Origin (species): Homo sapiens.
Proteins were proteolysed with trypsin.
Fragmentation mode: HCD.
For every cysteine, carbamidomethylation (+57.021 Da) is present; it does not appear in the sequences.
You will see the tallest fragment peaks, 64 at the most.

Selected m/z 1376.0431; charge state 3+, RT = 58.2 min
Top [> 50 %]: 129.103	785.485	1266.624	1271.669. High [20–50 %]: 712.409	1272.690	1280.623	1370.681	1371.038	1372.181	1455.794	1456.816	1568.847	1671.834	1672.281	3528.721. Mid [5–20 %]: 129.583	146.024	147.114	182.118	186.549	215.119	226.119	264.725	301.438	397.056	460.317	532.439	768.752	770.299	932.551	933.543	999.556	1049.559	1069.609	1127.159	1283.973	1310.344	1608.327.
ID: SLKPQSATVHDFQEEFGLDQTQALAISDHFPVEVTLK
How sure: fairly confident, 90%
Calculated mass: 4125.0695 Da | Mass error: +9.2 ppm | Intensity explained: 40% | Bonds covered: 8 of 36 | Protein's organism: Homo sapiens
Peak assignments:
- y1+, 147.114
- y4+, 460.317
- y7+, 785.485
- y8+, 932.551
- y9+, 1069.609
- y11+, 1271.669
- y13+, 1455.794
- b7+, 712.409
- y1-H2O+, 129.103